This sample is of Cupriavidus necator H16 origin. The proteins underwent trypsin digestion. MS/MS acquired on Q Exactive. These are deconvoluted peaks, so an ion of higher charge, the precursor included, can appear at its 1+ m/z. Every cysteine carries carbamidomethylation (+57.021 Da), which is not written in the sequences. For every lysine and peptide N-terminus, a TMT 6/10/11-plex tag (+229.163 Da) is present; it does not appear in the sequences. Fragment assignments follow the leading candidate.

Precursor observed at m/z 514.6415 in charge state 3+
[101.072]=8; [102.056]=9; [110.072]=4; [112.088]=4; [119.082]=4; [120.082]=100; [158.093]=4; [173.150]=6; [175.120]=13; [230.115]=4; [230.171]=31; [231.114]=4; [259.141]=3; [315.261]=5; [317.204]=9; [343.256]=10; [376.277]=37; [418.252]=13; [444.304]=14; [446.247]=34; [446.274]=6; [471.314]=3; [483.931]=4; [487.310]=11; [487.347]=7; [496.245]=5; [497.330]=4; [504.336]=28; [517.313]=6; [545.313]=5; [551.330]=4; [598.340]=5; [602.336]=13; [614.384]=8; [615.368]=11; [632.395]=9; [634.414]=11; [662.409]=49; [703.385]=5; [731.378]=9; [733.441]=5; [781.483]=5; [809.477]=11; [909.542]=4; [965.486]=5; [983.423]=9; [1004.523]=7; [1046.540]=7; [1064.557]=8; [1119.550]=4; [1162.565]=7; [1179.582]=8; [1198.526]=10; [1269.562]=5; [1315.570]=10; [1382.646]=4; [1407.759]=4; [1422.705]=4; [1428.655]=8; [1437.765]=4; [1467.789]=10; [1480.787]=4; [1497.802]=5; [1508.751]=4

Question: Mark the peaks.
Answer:
120.082 → F immonium
662.409 → b4
376.277 → y1
230.171 → intact tag
504.336 → y2
444.304 → b2
487.310 → y2-NH3
634.414 → a4
615.368 → y3-NH3
809.477 → b5
343.256 → b1
632.395 → y3
614.384 → y3-H2O
101.072 → Q immonium
487.347 → a3
781.483 → a5
733.441 → y4
315.261 → a1
230.115 → int. TQ
497.330 → b3-H2O

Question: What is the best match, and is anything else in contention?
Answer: ITAFFTQQK
Posterior probability: 0.99
Could also be: n/a

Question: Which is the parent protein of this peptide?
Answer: Type VI secretion system tube protein Hcp (H16_B2432, Q0JYG0), residues 132 to 140.

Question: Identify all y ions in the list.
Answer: y1, y2, y3 and y4.